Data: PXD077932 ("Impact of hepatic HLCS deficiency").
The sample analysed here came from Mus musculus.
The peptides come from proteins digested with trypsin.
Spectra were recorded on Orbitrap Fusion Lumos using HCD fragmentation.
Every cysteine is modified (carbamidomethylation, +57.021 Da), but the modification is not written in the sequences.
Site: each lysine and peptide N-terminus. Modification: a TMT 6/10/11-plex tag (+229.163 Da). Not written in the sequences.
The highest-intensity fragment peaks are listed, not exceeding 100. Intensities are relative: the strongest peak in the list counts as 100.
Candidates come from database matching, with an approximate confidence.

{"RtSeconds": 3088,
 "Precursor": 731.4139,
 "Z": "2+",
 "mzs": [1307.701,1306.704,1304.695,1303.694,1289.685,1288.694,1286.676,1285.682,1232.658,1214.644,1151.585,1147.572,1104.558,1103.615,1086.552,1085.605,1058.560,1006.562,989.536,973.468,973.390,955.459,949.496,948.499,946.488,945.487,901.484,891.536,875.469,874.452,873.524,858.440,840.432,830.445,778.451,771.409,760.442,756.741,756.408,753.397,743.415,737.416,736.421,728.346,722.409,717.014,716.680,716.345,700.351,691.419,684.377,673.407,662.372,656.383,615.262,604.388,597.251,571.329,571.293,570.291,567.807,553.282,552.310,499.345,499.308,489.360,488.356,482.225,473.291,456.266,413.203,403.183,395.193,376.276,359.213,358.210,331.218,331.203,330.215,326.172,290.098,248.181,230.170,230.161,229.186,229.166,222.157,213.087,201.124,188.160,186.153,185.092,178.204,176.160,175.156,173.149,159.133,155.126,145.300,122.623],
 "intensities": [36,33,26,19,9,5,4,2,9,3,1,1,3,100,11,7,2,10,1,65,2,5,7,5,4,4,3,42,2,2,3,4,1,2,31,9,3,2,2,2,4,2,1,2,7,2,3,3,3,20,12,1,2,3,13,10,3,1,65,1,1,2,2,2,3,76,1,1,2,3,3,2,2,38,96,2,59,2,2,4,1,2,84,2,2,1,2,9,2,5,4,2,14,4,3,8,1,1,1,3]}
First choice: EPDLSSDIK 99%
PTMs: only the fixed ones
Calculated monoisotopic mass: 1460.8128 Da
Mass error: +0.3 ppm
Cleavages seen: 8 of 8
Precursor neutral mass: 1460.813 Da
Residues the ladder does not order: none
Assigned peaks:
* 185.092 = int(PD-CO)
* 201.124 = int(LS)
* 213.087 = int(PD)
* 230.170 = cleaved tag
* 290.098 = int(SSD)
* 326.172 = int(PDL)
* 331.218 = a1
* 359.213 = b1
* 376.276 = y1
* 403.183 = int(DLSS)
* 413.203 = int(PDLS)
* 456.266 = b2
* 489.360 = y2
* 552.310 = y8++
* 553.282 = b3-H2O
* 571.293 = b3
* 604.388 = y3
* 615.262 = int(PDLSSD)
* 656.383 = a4
* 673.407 = y4-H2O
* 684.377 = b4
* 691.419 = y4
* 722.409 = parent-H2O++
* 743.415 = a5
* 753.397 = b5-H2O
* 760.442 = y5-H2O
* 771.409 = b5
* 778.451 = y5
* 830.445 = a6
* 840.432 = b6-H2O
* 858.440 = b6
* 873.524 = y6-H2O
* 891.536 = y6
* 955.459 = b7-H2O
* 973.468 = b7
* 989.536 = y7-NH3
* 1006.562 = y7
* 1058.560 = a8
* 1085.605 = y8-H2O
* 1086.552 = b8
* 1103.615 = y8